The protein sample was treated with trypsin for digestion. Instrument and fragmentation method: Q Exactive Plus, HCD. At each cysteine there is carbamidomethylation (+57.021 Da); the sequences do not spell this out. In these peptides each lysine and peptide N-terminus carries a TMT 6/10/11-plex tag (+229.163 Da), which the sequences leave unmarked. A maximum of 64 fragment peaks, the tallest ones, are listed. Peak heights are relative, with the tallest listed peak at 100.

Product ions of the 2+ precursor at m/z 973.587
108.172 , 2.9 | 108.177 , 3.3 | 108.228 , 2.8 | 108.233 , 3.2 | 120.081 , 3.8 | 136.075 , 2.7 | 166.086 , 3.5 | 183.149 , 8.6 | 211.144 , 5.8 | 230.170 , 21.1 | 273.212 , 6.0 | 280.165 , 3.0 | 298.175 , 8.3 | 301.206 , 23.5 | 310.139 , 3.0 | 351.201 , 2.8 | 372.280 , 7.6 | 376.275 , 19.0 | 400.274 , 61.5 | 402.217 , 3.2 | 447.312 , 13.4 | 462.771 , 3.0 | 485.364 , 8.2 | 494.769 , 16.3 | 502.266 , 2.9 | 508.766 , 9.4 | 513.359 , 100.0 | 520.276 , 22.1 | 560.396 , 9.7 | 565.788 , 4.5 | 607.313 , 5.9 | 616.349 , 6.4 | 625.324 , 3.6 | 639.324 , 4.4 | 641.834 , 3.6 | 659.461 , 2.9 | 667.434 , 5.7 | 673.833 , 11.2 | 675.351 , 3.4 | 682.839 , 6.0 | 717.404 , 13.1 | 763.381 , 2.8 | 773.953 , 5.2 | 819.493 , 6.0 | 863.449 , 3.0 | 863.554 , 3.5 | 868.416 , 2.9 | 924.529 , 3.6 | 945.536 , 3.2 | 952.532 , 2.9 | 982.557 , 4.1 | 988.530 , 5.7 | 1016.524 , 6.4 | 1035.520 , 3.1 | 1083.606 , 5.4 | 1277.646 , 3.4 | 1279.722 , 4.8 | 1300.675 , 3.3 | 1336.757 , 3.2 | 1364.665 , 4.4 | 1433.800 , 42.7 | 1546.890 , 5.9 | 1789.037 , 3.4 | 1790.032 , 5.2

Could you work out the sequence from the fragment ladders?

The neutral mass is 1945.159 Da for the 2+ precursor at m/z 973.587.

For the y series, read from the C-terminus and start from water plus a proton (19.018):
y1 376.275: +357.257 = K(+229.16)
y2 447.312: +71.037 = A
y3 560.396: +113.084 = L/I
y4 659.461: +99.065 = V
y5 819.493: +160.032 = C(+57.02)
y6 982.557: +163.064 = Y
y7 1083.606: +101.049 = T
y9 1279.722: +196.116 = a gap (could be P + V, in either order)
y10 1336.757: +57.035 = G
y11 1433.800: +97.043 = P
y12 1546.890: +113.090 = L/I
Going from the last y ion to the whole peptide (MH+): 399.28 = a gap (could be A + V, or G + L/I, after taking off the terminal +229.16, in either order)

b ladder as read from the N-terminus, with a proton (1.007) as the base:
b1 301.206: +300.199 = A with the terminal +229.16
b2 400.274: +99.068 = V
b3 513.359: +113.085 = L/I
b5 667.434: +154.075 = a gap (could be G + P, in either order)
b7 863.554: +196.120 = a gap (could be P + V, in either order)

The steps fix AVLPG<gap 196.120>TYCVLAK, where a mass stands for residues that they leave open. Any L could be I.

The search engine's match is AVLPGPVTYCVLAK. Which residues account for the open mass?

Gap 196.120 -> PV (196.121)
Whole peptide: calculated 1945.148 Da, measured 1945.159.

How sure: high, 99%
Interpreted peaks:
| m/z | ion |
|---|---|
| 513.359 | b(3) |
| 400.274 | b(2) |
| 1433.800 | y(11) |
| 301.206 | b(1) |
| 230.170 | whole tag |
| 376.275 | y(1) |
| 447.312 | y(2) |
| 717.404 | y(11)(2+) |
| 560.396 | y(3) |
| 183.149 | internal LP-CO |
| 298.175 | internal PVT |
| 485.364 | a(3) |
| 372.280 | a(2) |
| 273.212 | a(1) |
| 819.493 | y(5) |
| 1546.890 | y(12) |
| 211.144 | internal LP |
| 667.434 | b(5) |
| 1083.606 | y(7) |
| 773.953 | y(12)(2+) |
| 1279.722 | y(9) |
| 982.557 | y(6) |
| 863.554 | b(7) |
| 1336.757 | y(10) |
| 280.165 | internal PVT-H2O |
| 659.461 | y(4) |
| 351.201 | internal PGPV |
| 136.075 | immonium Y |